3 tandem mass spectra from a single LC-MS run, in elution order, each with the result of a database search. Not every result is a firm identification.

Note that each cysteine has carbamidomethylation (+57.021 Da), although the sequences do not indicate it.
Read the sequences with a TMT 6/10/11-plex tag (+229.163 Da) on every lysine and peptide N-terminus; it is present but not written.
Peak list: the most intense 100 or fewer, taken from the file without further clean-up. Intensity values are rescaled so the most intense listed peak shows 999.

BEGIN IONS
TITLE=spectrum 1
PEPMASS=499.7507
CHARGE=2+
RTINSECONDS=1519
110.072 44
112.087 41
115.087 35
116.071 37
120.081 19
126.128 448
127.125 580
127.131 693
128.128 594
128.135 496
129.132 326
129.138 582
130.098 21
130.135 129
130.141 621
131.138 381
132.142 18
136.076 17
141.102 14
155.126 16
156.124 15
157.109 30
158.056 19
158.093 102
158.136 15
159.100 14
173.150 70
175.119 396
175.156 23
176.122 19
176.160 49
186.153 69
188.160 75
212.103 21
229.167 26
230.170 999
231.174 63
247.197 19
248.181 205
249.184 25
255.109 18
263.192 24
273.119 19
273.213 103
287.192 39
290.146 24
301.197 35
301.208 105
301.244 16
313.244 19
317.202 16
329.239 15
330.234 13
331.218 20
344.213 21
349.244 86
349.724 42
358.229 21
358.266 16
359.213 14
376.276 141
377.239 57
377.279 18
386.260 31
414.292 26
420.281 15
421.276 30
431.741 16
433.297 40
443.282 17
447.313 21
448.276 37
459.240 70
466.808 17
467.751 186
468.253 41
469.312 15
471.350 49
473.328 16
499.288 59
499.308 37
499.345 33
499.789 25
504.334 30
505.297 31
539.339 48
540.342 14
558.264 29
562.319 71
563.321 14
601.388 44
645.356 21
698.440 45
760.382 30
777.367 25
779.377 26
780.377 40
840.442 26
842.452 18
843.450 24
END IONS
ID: FAGGM(+15.99)DR
Confidence: 0.80
Competing matches: none close
Annotated peaks: 175.12: y1 +R, 290.15: y2 +D, 377.24: b1 +F, 448.28: b2 +A, 505.30: b3 +G, 562.32: b4 +G, 157.11: y1-H2O, 158.09: y1-NH3, 273.12: y2-NH3, 558.26: y6-CH4SO, 645.36: b5-CH4SO, 760.38: b6-CH4SO, 349.24: a1, 420.28: a2, 467.75: parent-CH4SO^2, 112.09: R-NH3 immonium, 120.08: F immonium, 230.17: intact tag, 126.13: reporter ion, 127.13: reporter ion, 127.13: reporter ion, 128.13: reporter ion, 128.14: reporter ion, 129.13: reporter ion, 129.14: reporter ion, 130.14: reporter ion, 130.14: reporter ion, 131.14: reporter ion, 132.14: reporter ion M+1, 176.12: y1 M+1, 231.17: intact tag M+1, 468.25: parent-CH4SO^2 M+1, 563.32: b4 M+1

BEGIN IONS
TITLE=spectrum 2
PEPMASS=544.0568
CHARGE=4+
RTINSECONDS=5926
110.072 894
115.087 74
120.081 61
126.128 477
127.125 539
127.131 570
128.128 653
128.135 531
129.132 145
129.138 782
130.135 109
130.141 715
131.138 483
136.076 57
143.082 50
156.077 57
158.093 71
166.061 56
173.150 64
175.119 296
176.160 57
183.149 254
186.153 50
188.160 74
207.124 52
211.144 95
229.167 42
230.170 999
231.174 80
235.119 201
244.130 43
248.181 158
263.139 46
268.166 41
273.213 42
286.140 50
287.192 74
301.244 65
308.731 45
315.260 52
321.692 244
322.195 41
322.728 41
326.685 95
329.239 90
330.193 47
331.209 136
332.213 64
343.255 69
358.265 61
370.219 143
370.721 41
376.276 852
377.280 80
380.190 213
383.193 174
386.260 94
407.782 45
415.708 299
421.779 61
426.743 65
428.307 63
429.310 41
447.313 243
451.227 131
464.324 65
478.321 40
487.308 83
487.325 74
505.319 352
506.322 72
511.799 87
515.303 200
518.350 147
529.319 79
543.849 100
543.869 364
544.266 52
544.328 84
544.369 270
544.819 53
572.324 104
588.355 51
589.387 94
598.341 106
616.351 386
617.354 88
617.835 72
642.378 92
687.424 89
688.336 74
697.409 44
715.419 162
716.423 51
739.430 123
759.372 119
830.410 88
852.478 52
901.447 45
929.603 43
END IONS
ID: GVETVHPLGDLSPHEK
Confidence: 0.99
Competing matches: none close
Bond coverage: 11 of 15
Annotated peaks: 376.28: y1 +K, 505.32: y2 +E, 642.38: y3 +H, 321.69: y3^2, 739.43: y4 +P, 370.22: y4^2, 287.19: b1 +G, 386.26: b2 +V, 515.30: b3 +E, 616.35: b4 +T, 715.42: b5 +V, 852.48: b6 +H, 426.74: b6^2, 617.84: b10^2, 598.34: b4-H2O, 697.41: b5-H2O, 358.27: a2, 487.31: a3, 588.36: a4, 687.42: a5, 268.17: internal PLG, 286.14: internal LGD, 383.19: internal PLGD, 110.07: H immonium, 230.17: intact tag, 126.13: reporter ion, 127.13: reporter ion, 127.13: reporter ion, 128.13: reporter ion, 128.14: reporter ion, 129.13: reporter ion, 129.14: reporter ion, 130.14: reporter ion, 130.14: reporter ion, 131.14: reporter ion, 231.17: intact tag M+1, 322.20: y3^2 M+1, 370.72: y4^2 M+1, 377.28: y1 M+1, 506.32: y2 M+1, 617.35: b4 M+1, 716.42: b5 M+1

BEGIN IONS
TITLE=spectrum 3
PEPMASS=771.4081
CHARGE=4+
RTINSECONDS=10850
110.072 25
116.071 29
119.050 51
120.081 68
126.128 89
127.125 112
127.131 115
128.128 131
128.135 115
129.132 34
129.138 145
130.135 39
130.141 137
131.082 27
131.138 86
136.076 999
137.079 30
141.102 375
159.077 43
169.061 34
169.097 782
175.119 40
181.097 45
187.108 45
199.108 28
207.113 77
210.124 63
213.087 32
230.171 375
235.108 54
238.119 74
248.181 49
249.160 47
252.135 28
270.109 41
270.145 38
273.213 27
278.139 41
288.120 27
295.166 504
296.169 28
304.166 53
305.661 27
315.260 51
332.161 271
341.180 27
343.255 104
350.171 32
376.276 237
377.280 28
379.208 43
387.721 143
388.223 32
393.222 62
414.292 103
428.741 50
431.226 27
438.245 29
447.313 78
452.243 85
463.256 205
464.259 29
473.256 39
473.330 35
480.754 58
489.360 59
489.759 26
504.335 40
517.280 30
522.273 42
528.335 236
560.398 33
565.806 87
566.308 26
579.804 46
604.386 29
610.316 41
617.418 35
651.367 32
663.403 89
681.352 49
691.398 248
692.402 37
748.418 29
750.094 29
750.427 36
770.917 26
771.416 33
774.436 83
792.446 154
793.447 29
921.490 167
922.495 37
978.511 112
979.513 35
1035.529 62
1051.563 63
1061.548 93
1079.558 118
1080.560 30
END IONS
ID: unassigned

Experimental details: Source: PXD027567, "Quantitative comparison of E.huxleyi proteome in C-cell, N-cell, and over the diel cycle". Species: Emiliania huxleyi. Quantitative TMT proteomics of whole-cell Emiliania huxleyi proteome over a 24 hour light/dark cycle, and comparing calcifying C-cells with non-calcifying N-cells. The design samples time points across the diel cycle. Digestion protease: trypsin. The instrument was Q Exactive HF, and the fragmentation method was HCD.